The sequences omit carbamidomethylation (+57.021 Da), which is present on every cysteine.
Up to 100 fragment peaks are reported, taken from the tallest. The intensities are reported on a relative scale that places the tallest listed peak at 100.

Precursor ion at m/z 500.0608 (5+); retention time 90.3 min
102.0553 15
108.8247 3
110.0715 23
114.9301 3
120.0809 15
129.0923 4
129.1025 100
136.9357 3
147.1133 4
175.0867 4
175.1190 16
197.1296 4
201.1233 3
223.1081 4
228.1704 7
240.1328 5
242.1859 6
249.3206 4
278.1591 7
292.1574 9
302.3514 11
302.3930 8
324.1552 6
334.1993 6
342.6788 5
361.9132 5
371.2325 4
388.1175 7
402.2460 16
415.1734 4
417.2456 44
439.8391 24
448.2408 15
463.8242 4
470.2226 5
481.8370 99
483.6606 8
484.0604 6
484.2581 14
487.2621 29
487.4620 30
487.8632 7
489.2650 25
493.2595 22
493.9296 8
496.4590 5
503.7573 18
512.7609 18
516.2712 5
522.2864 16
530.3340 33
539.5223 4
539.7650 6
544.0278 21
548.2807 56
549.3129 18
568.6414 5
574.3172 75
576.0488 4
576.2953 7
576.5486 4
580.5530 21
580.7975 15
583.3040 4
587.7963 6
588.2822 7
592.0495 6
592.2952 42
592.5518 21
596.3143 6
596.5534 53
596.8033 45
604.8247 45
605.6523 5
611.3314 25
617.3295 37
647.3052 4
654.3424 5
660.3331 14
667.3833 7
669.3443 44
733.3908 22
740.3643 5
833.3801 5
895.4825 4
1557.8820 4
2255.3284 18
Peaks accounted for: 175.1190 [y1 +R]; 417.2456 [y3 +LE]; 530.3340 [y4 +I]; 667.3833 [y5 +H]; 334.1993 [y5^2+]; 895.4825 [y7 +NN]; 448.2408 [y7^2+]; 512.7609 [y8^2+ +E]; 548.2807 [y9^2+ +A]; 604.8247 [y10^2+ +L]; 669.3443 [y11^2+ +E]; 733.3908 [y12^2+ +K]; 489.2650 [y12^3+]; 522.2864 [y13^3+ +V]; 574.3172 [y15^3+ +GV]; 617.3295 [y16^3+ +E]; 242.1859 [b2 +LK]; 371.2325 [b3 +E]; 647.3052 [b5 +EM(+15.99)]; 324.1552 [b5^2+]; 833.3801 [b7 +EG]; 503.7573 [y8-18^2+]; 539.7650 [y9-17^2+]; 596.3143 [y10-17^2+]; 660.3331 [y11-18^2+]; 487.2621 [precursor-64^5+]; 496.4590 [precursor-18^5+]; 102.0553 [immonium E]; 110.0715 [immonium H]; 487.4620 [precursor-64^5+ iso1]
Top hit: LKEEM(+15.99)EGVVKELAENNHILER (99%)
Modified residues: oxidation on M5
Elemental formula: C106H178N30O37S
Mass error: -0.5 ppm
Bond coverage: 16 of 20
Protein: Serine/threonine-protein kinase TBK1 (TBK1, Q9UHD2)
Protein positions: 693-713
Taxon: Homo sapiens
Residues the ladder does not order: L1-K2, E4-M5, L19-E20

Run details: The origin of the sample is Homo sapiens. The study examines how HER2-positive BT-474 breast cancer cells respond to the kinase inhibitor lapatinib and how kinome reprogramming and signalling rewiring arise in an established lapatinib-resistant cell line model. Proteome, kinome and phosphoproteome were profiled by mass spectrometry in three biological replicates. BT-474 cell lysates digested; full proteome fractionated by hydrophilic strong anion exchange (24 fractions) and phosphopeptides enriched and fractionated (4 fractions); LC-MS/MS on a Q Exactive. Sample conditions: material: cultured breast cancer cells. Digestion enzyme: trypsin. Ions fragmented via HCD.